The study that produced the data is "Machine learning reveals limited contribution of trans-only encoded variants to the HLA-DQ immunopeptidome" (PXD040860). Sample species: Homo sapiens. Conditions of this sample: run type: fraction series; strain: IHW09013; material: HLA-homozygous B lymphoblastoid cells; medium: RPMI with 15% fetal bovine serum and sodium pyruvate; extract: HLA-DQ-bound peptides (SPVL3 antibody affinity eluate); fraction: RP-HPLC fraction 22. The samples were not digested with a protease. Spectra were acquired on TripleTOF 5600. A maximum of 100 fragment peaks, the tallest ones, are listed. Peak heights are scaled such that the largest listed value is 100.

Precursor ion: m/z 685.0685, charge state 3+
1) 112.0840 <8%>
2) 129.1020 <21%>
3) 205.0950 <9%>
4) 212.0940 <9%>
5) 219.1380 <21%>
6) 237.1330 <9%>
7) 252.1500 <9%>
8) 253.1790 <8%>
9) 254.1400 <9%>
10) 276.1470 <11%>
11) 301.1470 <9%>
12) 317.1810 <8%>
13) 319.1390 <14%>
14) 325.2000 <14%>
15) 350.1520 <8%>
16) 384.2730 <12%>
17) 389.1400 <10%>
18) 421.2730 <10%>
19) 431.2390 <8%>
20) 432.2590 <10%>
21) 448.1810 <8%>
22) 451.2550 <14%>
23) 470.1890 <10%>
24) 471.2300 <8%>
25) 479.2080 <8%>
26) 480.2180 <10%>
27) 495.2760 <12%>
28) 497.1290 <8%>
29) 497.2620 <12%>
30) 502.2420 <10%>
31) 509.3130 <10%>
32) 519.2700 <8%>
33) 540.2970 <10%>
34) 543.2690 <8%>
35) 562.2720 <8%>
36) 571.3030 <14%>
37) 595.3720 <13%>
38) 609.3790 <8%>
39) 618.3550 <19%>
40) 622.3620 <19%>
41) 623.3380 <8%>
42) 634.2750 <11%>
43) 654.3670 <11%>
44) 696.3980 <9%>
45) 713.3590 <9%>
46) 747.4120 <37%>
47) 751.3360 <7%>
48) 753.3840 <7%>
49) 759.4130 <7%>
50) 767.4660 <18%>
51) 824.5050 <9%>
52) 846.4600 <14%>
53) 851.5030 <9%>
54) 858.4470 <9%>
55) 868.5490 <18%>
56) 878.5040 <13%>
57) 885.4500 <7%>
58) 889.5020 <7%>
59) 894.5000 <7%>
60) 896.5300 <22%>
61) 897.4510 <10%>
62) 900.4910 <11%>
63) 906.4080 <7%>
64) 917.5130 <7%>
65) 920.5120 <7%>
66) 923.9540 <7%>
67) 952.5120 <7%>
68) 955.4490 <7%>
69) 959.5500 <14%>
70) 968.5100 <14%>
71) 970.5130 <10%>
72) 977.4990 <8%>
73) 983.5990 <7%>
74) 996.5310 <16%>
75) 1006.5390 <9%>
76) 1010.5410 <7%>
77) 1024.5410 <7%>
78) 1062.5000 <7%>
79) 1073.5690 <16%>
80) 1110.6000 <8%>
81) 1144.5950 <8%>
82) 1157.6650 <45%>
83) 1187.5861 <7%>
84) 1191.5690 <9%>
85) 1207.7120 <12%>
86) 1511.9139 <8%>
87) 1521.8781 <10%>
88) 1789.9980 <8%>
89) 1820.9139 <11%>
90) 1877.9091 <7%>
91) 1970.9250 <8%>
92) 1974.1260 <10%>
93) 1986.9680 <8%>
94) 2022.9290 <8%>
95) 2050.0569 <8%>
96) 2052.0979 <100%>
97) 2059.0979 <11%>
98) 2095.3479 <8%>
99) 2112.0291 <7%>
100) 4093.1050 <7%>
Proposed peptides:
1. RKVPQVSTPTLVEVSRSLG | 0.99
Chemical formula: C89H157N27O28
Monoisotopic mass: 2052.1691 Da
Precursor mass error: +7.1 ppm
Share of listed intensity explained: 24%
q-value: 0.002
Source protein: Albumin (ALB, P02769)
Species: Bos taurus
Neutral mass: 2052.184 Da
Stretches of unproven order: R1-V3, P4-Q5, V6-T8, P9-T10, S17-G19
Annotated peaks: y(3) 276.1470 | y(4) 432.2590 | y(5) 519.2700 | y(6) 618.3550 | y(7) 747.4120 | y(8) 846.4600 | y(9) 959.5500 | y(11) 1157.6650 | b(3) 384.2730 | b(5) 609.3790 | b(8) 896.5300 | b(11) 1207.7120 | b(16)++ 889.5020 | y(5)-NH3 502.2420 | b(8)-H2O 878.5040 | b(11)-H2O++ 595.3720 | b(14)-NH3++ 759.4130 | int. PTLVE 540.2970 | immonium R-NH3 112.0840